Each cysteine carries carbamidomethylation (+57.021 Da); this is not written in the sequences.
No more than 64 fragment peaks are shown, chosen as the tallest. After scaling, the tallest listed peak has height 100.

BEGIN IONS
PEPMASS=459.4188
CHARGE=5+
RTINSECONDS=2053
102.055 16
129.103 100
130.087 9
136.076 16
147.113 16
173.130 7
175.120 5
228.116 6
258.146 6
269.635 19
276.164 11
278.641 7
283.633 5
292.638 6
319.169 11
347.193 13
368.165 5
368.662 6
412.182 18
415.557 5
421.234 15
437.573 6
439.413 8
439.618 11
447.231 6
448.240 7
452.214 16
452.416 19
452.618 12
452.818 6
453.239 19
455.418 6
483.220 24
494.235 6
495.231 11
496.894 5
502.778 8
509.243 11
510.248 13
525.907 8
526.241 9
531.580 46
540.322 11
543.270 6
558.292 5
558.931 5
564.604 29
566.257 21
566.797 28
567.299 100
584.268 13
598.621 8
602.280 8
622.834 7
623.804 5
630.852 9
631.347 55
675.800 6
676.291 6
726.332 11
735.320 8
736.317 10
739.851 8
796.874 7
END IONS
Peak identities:
m/z 102.055: a1
m/z 129.103: y1-H2O
m/z 130.087: y1-NH3
m/z 136.076: imm. Y
m/z 147.113: y1
m/z 258.146: y2-H2O
m/z 292.638: b6-H2O++
m/z 347.193: y3
m/z 412.182: b4-H2O
m/z 448.240: y4
m/z 483.220: b5-H2O
m/z 531.580: y13+++
m/z 564.604: y14+++
m/z 584.268: b6-H2O
m/z 602.280: b6
m/z 675.800: y11++
m/z 726.332: y6
m/z 739.851: y12++
m/z 796.874: y13++
Top hit: EGKDATVNKM(+15.99)GEYKDYTAEK
Estimated confidence: 0.90
Modified residues: oxidation on M10
Elemental formula: C97H153N25O37S
Mass error: -0.2 ppm
Backbone bonds with an ion: 8 of 19
Observed mass: 2292.058 Da
Order not shown by the fragments: E1-T6, M10-K14, D15-Y16, A18-E19

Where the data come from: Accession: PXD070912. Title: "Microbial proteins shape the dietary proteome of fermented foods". Conditions of this sample: material: tempeh; extract: SDS lysate, S-Trap tryptic peptides. For digestion, trypsin was used. Instrument = Orbitrap Exploris 480; fragmentation = HCD.